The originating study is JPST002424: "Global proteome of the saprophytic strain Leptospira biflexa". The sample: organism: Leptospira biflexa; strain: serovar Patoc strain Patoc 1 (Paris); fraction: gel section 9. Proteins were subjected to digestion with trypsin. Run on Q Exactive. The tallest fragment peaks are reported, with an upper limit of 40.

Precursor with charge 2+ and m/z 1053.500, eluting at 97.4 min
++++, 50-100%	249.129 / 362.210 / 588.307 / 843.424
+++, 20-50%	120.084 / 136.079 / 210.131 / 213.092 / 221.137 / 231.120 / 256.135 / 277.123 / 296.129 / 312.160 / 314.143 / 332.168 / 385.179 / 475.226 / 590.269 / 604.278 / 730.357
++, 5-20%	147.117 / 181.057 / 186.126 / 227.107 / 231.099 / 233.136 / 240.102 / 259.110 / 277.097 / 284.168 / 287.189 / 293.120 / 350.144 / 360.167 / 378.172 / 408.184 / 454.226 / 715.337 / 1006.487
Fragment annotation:
- 249.129: a(2)+
- 588.307: y(6)+
- 362.210: y(4)+
- 843.424: y(9)+
- 332.168: internal YPA
- 312.160: internal PDV
- 277.123: b(2)+
- 296.129: internal SPE-H2O
- 475.226: internal YPDV
- 136.079: Imm-Y
- 314.143: internal SPE
- 256.135: internal PAS
- 385.179: internal ASPE
- 120.084: Imm-F
- 378.172: b(3)+
- 147.117: y(1)+
- 186.126: y(2)-H2O+
- 360.167: b(3)-H2O+
- 1006.487: y(10)+
- 259.110: b(2)-H2O+
Proposed peptide: EFTFTYPDVYPASPESAGK - 0.90
Modifications: none
Elemental formula: C98H136N20O32
Bond coverage: 7 of 18